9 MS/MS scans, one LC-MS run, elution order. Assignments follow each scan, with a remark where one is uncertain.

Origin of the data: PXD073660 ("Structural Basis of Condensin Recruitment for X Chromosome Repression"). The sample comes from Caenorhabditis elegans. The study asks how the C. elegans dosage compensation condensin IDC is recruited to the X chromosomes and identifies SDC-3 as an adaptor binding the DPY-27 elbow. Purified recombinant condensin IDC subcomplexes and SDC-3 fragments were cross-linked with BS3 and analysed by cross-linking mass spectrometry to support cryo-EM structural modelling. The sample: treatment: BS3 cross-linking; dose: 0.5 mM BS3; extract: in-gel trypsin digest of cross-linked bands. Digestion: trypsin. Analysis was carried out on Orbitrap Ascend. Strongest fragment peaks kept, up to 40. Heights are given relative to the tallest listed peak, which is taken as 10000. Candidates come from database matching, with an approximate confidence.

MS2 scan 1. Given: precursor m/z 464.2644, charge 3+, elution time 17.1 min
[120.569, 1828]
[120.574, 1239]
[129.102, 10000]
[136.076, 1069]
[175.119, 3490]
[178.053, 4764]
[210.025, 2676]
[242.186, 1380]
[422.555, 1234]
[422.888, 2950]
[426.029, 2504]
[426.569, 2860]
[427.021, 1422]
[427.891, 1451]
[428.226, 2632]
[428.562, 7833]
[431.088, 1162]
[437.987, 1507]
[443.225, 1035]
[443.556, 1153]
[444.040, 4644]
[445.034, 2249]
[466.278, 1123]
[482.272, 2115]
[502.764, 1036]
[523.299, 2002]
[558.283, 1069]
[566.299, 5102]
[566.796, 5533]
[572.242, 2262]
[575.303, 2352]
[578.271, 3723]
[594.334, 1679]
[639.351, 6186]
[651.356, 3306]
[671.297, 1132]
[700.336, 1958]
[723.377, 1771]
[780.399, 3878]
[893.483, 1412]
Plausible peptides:
  IKQQIEQYK[Carbamidomethyl]R | 50%
  IKQQIE[Carbamidomethyl]QYKR | 20%
These differ only in where the modification sits.
Annotation, taking the likeliest candidate: 175.119 y1 | 523.299 y3 | 651.356 y4 | 780.399 y5 | 893.483 y6 | 575.303 y8^2 | 639.351 y9^2 | 426.569 y9^3 | 242.186 b2 | 502.764 y7-17^2 | 566.299 y8-18^2 | 566.796 y8-17^2 | 136.076 imm. Y

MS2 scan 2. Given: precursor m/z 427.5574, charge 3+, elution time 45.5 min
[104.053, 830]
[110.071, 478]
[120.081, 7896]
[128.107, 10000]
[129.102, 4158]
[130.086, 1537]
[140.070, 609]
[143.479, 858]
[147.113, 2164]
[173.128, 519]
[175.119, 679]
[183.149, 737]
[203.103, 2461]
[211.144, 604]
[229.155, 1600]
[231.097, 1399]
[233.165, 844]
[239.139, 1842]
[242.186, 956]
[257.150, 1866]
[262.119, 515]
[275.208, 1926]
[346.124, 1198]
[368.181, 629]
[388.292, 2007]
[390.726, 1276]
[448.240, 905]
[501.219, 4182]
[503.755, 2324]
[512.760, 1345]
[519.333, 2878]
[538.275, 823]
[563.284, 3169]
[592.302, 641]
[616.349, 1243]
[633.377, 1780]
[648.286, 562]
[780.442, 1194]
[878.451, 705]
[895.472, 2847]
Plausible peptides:
  [Acetyl]-ITEDFNMLKK | 90%
Modified residues: acetylation on the N-terminus
Precursor mass error: +1.7 ppm
Explained intensity: 91%
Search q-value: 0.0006
Annotation: 147.113 y1 | 275.208 y2 | 388.292 y3 | 519.333 y4 | 633.377 y5 | 780.442 y6 | 390.726 y6^2 | 895.472 y7 | 448.240 y7^2 | 512.760 y8^2 | 563.284 y9^2 | 257.150 b2 | 501.219 b4 | 648.286 b5 | 129.102 y1-18 | 130.086 y1-17 | 616.349 y5-17 | 878.451 y7-17 | 503.755 y8-18^2 | 239.139 b2-18 | 368.181 b3-18 | 128.107 a1 | 229.155 a2 | 203.103 internal-TE-28 | 231.097 internal-TE | 242.186 internal-LK | 262.119 internal-FN | 346.124 internal-TED | 104.053 imm. M | 120.081 imm. F

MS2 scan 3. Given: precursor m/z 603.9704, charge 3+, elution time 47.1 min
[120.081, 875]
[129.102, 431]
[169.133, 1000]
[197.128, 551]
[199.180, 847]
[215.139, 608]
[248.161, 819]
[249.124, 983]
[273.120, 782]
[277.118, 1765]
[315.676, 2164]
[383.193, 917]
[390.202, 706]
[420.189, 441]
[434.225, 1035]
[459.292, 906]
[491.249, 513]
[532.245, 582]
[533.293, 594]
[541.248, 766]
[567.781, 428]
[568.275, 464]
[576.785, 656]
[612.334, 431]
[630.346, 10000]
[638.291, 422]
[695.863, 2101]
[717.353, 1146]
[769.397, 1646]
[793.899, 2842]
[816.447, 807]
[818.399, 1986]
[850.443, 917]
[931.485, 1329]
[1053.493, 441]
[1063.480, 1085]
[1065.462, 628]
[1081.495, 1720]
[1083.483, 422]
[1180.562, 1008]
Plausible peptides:
  SGQFPVIENSVPVGETK with a sodium ion in place of a proton (+21.982 Da) (unlocalised) | 90%
Annotation: 248.161 y2 | 434.225 y4 | 533.293 y5 | 630.346 y6 | 315.676 y6^2 | 816.447 y8 | 695.863 y13^2 | 769.397 y14^2 | 273.120 b3 | 420.189 b4 | 1081.495 b10 | 1180.562 b11 | 129.102 y1-18 | 612.334 y6-18 | 1063.480 b10-18 | 1053.493 a10 | 169.133 internal-PV-28 | 197.128 internal-PV | 383.193 internal-PVGE | 120.081 imm. F

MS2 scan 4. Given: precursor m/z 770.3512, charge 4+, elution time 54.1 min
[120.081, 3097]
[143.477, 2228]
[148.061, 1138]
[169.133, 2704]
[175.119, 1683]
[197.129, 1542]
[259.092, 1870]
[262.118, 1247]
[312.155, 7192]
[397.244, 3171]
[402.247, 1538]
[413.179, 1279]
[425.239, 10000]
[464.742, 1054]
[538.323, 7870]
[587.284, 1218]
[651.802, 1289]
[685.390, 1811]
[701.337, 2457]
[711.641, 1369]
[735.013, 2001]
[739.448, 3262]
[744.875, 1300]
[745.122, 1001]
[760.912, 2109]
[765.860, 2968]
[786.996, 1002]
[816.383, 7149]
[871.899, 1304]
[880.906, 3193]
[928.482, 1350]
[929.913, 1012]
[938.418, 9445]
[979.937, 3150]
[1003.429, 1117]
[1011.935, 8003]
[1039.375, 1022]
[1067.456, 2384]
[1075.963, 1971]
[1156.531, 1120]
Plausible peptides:
  [Delta:H(2)C(2)]-VADILFNEQM[Oxidation]DETEVEERNEQDVQR | 90%
Modified residues: an acetaldehyde adduct on the N-terminus and oxidation on M10
Precursor mass error: -4.1 ppm
Explained intensity: 83%
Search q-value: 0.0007
Annotation: 175.119 y1 | 402.247 y3 | 587.284 y9^2 | 651.802 y10^2 | 701.337 y11^2 | 765.860 y12^2 | 816.383 y13^2 | 880.906 y14^2 | 938.418 y15^2 | 1011.935 y16^2 | 1075.963 y17^2 | 197.129 b2 | 312.155 b3 | 425.239 b4 | 538.323 b5 | 685.390 b6 | 928.482 b8 | 1156.531 y9-17 | 871.899 y14-18^2 | 929.913 y15-17^2 | 979.937 y16-64^2 | 1003.429 y16-17^2 | 1067.456 y17-17^2 | 169.133 a2 | 397.244 a4 | 259.092 internal-EE | 262.118 internal-FN | 120.081 imm. F

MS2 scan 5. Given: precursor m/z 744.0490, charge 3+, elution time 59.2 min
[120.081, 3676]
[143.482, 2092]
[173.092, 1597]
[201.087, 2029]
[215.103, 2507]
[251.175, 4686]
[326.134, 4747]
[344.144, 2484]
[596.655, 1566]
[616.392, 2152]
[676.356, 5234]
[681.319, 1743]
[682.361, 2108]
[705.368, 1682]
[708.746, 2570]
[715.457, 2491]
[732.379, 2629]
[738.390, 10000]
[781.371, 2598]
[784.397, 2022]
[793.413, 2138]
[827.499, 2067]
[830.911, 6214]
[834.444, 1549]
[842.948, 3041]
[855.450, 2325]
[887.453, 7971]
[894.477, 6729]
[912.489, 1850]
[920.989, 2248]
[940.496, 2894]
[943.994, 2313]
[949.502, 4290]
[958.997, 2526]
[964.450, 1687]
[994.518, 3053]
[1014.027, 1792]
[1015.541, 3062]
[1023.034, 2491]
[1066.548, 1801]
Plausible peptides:
  [Delta:H(2)C(2)]-ESTILVLSHLM[Oxidation]SNDMIQTR | 35%
Annotation: 964.450 y8 | 681.319 y11^2 | 781.371 y13^2 | 830.911 y14^2 | 887.453 y15^2 | 943.994 y16^2 | 994.518 y17^2 | 344.144 b3 | 855.450 y15-64^2 | 326.134 b3-18 | 215.103 a2

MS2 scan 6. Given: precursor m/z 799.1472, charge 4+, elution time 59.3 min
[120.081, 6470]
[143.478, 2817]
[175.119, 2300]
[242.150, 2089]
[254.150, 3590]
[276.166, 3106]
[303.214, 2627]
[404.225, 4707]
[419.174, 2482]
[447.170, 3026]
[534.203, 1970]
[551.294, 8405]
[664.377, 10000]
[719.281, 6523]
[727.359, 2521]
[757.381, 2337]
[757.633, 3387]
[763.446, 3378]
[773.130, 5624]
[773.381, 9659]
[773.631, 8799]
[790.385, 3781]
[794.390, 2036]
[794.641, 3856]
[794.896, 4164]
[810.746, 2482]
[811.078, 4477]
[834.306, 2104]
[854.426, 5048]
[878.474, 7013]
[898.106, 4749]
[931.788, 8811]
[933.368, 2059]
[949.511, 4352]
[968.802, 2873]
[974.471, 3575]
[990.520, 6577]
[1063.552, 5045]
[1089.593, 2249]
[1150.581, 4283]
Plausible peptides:
  GTLQTMMAENIRDNTELNAVTTELQDRK with an M+1 precursor | 85%
Modified residues: none
Explained intensity: 31%
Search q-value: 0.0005
Annotation: 303.214 y2 | 990.520 y8 | 1089.593 y9 | 810.746 y21^3 | 854.426 y22^3 | 898.106 y23^3 | 931.788 y24^3 | 974.471 y25^3 | 254.150 b3-18 | 794.390 precursor-18^4 | 794.641 precursor-17^4 | 794.896 precursor-17^4+i | 811.078 y21^3+i

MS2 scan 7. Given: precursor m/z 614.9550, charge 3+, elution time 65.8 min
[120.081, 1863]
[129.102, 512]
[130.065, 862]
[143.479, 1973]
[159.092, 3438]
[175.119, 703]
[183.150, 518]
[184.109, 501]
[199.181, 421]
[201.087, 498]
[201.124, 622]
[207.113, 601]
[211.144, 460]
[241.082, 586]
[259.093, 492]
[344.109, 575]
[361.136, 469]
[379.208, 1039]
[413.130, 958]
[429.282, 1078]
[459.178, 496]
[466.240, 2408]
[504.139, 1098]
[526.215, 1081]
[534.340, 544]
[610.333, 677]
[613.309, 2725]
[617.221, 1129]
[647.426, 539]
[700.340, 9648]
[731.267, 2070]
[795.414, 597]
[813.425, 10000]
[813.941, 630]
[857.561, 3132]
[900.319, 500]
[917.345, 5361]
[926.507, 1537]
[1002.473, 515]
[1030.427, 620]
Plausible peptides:
  [Delta:H(2)C(2)]-DSDC[Carbamidomethyl]LNWLLSFSGFR | 75%
Annotation: 175.119 y1 | 379.208 y3 | 466.240 y4 | 613.309 y5 | 700.340 y6 | 813.425 y7 | 926.507 y8 | 344.109 b3 | 504.139 b4 | 617.221 b5 | 731.267 b6 | 917.345 b7 | 1030.427 b8 | 795.414 y7-18 | 900.319 b7-17 | 201.087 a2 | 201.124 internal-LS | 120.081 imm. F | 159.092 imm. W

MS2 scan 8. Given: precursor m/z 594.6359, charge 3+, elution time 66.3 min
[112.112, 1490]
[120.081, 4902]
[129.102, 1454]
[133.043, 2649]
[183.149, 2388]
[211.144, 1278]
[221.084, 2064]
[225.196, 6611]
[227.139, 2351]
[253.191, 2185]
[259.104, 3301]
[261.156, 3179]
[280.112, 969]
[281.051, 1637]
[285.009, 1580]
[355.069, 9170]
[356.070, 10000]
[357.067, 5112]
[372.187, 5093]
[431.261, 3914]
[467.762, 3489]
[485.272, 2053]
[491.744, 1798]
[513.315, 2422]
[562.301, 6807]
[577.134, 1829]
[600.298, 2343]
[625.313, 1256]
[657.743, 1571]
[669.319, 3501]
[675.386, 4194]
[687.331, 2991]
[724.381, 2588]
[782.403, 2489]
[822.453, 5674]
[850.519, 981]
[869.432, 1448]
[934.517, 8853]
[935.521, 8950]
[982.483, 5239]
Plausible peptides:
  [Carbamidomethyl]-SNILDSIC[Carbamidomethyl]FIMGINK | 70%
Annotation: 261.156 y2 | 431.261 y4 | 562.301 y5 | 675.386 y6 | 822.453 y7 | 982.483 y8 | 491.744 y8^2 | 259.104 b2 | 372.187 b3 | 485.272 b4 | 600.298 b5 | 687.331 b6 | 129.102 y1-18 | 669.319 b6-18 | 782.403 b7-18 | 120.081 imm. F | 133.043 imm. C(cam)

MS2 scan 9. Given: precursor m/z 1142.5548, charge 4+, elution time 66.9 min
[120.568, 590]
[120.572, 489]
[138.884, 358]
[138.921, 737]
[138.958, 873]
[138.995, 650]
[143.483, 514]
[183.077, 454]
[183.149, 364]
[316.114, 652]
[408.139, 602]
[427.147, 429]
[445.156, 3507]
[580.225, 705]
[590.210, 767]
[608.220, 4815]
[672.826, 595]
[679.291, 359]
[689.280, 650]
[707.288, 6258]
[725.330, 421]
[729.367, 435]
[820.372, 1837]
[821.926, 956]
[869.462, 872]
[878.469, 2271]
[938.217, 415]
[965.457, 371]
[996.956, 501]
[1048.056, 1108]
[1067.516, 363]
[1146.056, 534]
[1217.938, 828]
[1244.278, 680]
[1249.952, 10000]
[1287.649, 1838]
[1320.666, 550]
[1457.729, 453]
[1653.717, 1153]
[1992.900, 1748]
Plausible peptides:
  [Acetyl]-ASDEYVLPPLEANDLDEHLIGKLPIEPNEMDQTLANMFDK | 40%
Annotation: 725.330 y6 | 1067.516 y9 | 1653.717 y14 | 1992.900 y17 | 996.956 y17^2 | 1146.056 y20^2 | 1249.952 y33^3 | 1287.649 y34^3 | 1320.666 y35^3 | 316.114 b3 | 445.156 b4 | 608.220 b5 | 707.288 b6 | 820.372 b7 | 1457.729 b26^2 | 183.077 b2-18 | 427.147 b4-18 | 590.210 b5-18 | 689.280 b6-18 | 580.225 a5 | 679.291 a6 | 408.139 internal-DEY